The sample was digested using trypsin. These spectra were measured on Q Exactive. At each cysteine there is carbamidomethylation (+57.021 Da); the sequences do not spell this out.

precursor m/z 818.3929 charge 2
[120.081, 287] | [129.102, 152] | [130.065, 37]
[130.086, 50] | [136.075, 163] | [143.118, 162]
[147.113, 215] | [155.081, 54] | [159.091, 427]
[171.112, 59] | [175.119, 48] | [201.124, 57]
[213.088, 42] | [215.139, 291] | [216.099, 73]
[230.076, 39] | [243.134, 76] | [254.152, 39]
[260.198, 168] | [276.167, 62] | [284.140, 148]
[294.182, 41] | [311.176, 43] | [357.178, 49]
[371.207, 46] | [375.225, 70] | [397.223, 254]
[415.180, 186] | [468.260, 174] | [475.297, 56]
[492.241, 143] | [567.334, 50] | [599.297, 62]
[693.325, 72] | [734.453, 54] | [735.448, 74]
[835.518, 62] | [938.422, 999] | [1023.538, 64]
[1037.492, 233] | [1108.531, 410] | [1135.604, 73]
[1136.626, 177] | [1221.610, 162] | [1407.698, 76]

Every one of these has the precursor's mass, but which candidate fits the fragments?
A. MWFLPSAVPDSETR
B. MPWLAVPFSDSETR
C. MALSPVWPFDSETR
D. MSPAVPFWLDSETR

Answer: B, MPWLAVPFSDSETR. Match counts for b and y ions: 3 for A, 10 for B, 3 for C and 3 for D.

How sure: almost certain
Ions assigned: 938.422 y_8 | 159.091 immonium W | 1108.531 y_10 | 120.081 immonium F | 397.223 int PWL | 1037.492 y_9 | 415.180 b_3 | 468.260 int PWLA | 143.118 int AV-CO | 1221.610 y_11 | 284.140 int PW | 492.241 y_4 | 1407.698 y_12 | 276.167 y_2 | 599.297 b_5 | 171.112 int AV | 175.119 y_1 | 371.207 int WLA